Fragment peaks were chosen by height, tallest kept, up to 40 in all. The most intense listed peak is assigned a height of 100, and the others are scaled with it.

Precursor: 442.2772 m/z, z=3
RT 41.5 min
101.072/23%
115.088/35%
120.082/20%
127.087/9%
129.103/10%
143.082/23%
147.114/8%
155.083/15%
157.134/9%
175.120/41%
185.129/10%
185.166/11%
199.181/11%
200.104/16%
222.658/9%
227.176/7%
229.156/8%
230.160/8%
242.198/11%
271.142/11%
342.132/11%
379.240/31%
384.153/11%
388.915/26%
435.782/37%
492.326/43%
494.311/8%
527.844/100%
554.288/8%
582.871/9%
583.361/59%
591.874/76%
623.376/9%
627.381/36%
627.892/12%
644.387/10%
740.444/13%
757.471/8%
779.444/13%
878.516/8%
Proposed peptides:
1. AAQALLLAELRR | 0.99
Modifications: none
Molecular formula: C58H105N19O16
Backbone bonds with an ion: 8 of 11
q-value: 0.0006
Neutral mass: 1323.810 Da
Residues the ladder does not order: A8-E9, L10-R11
Annotated peaks:
101.072 imm. Q
115.088 a2
143.082 b2
157.134 internal-AL-CO
175.120 y1
185.129 internal-AL
199.181 internal-LL-CO
200.104 internal-AQ
222.658 y3++
227.176 internal-LL
271.142 b3
379.240 y6++
435.782 y7++
492.326 y8++
527.844 y9++
582.871 y10-H2O++
583.361 y10-NH3++
591.874 y10++
644.387 y5
740.444 y6-NH3
757.471 y6

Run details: The sample: run type: standard; material: synthetic tryptic peptide pool. Instrument and fragmentation method: Orbitrap Fusion ETD, HCD. The peptides are synthetic standards.